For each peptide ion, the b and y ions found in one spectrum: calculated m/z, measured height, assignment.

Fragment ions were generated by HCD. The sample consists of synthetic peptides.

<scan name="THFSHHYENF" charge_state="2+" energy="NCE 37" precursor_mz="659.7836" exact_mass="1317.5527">
<mz>166.086 239.114 280.129 374.170 386.182 455.701 473.214 520.223 572.235 609.260 610.273 709.294 747.332 846.353 910.395 933.385 1080.453</mz>
<i>9 100 9 14 22 6 6 5 1 1 15 13 14 3 4 4 6</i>
<ion>"y1" "b2" "y2" "b6^2+" "b3" "b7^2+" "b4" "b8^2+" "y4" "y9^2+" "b5" "y5" "b6" "y6" "b7" "y7" "y8"</ion>
</scan>

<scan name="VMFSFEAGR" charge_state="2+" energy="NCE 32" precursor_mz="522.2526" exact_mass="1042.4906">
<mz>175.119 231.116 303.178 432.220 579.289 666.321 813.389</mz>
<i>9 24 13 9 18 43 100</i>
<ion>"y1" "b2" "y3" "y4" "y5" "y6" "y7"</ion>
</scan>

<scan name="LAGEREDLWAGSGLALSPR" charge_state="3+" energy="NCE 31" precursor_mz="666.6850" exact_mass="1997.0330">
<mz>175.119 185.128 242.150 272.166 272.172 359.204 442.727 472.288 535.767 543.325 571.285 599.796 643.312 656.409 671.823 713.430 728.365 763.884 771.363 800.462 814.431 857.484 878.952 884.447 907.463 928.521 942.982 1070.526 1114.600 1141.564 1198.585 1285.617 1342.639</mz>
<i>8 10 3 14 14 35 2 51 17 89 26 10 5 26 7 50 2 2 35 28 1 100 2 65 15 44 8 30 6 16 8 2 12</i>
<ion>"y1" "b2" "b3" "y5^2+" "y2" "y3" "b8^2+" "y4" "b9^2+" "y5" "b10^2+" "b11^2+" "b12^2+" "y6" "b13^2+" "y7" "b14^2+" "b15^2+" "b7" "y8" "y15^2+" "y9" "y16^2+" "b8" "y17^2+" "y10" "y18^2+" "b9" "y11" "b10" "b11" "b12" "b13"</ion>
</scan>

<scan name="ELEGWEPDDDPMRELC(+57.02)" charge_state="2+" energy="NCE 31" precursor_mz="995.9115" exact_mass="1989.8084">
<mz>179.048 243.134 292.133 372.177 429.198 577.276 615.277 624.255 744.320 805.370 920.396 1035.423 1150.450 1247.503 1376.546 1619.646</mz>
<i>17 13 7 4 3 3 13 7 17 71 11 15 3 100 21 3</i>
<ion>"y1" "b2" "y2" "b3" "b4" "y4" "b5" "y10^2+" "b6" "y6" "y7" "y8" "y9" "y10" "y11" "y13"</ion>
</scan>